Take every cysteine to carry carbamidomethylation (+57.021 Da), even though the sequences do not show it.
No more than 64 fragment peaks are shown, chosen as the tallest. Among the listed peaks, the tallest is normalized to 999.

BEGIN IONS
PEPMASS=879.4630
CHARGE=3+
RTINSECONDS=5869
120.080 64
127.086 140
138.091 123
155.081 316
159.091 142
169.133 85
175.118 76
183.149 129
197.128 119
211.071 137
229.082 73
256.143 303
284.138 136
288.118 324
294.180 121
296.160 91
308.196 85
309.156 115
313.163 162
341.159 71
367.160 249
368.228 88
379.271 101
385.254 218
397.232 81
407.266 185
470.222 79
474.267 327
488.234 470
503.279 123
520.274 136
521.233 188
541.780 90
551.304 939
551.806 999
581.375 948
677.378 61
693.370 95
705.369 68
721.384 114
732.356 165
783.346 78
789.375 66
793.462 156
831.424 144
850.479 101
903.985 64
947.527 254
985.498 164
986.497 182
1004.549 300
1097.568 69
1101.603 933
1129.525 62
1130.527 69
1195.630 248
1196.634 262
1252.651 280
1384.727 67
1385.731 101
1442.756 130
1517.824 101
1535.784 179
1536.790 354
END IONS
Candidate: VPPIPDPDPGPIGPWPGPGPDPVPIR
How sure: almost certain
Close rivals: n/a
Elemental formula: C125H186N30O33
Intensity explained: 75%
Bond coverage: 15 of 25
Species: Nitrososphaera viennensis
Residues whose order the peaks leave open: V1-P2, P5-D8, P9-G10, P11-I12, P14-W15, P20-D21, P22-V23, P24-I25
Assigned peaks:
* 127.09 = internal PG-CO
* 155.08 = internal PG
* 159.09 = immonium W
* 169.13 = a(2)
* 175.12 = y(1)
* 197.13 = b(2)
* 256.14 = internal PW-CO
* 284.14 = internal PW
* 294.18 = b(3)
* 308.20 = internal PPI
* 309.16 = internal PGPG
* 341.16 = internal GPW
* 367.16 = internal PDPG
* 368.23 = y(3)-NH3
* 379.27 = a(4)
* 385.25 = y(3)
* 397.23 = y(7)++
* 407.27 = b(4)
* 474.27 = y(9)++
* 520.27 = internal PPIPD
* 521.23 = internal PGPGPD
* 551.30 = y(11)++
* 551.81 = y(11)++ 13C
* 581.38 = y(5)
* 721.38 = y(14)++
* 793.46 = y(7)
* 831.42 = b(8)
* 850.48 = y(8)
* 947.53 = y(9)
* 985.50 = b(10)
* 986.50 = b(10) 13C
* 1004.55 = y(10)
* 1101.60 = y(11)
* 1195.63 = b(12)
* 1196.63 = b(12) 13C
* 1252.65 = b(13)
* 1384.73 = y(13)
* 1385.73 = y(13) 13C
* 1535.78 = b(15)

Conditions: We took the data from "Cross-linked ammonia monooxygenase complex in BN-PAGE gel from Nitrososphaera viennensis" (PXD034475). Biological source: Nitrososphaera viennensis EN76. Recorded for this sample: strain: EN76; material: membrane protein complex (ammonia monooxygenase band); treatment: DSSO cross-linking; medium: freshwater medium with ammonium chloride and pyruvate, continuous culture; extract: DDM membrane extract, BN-PAGE band 7. Proteolytic enzyme: trypsin. The fragmentation method was HCD, and the measurements were made on Q Exactive HF.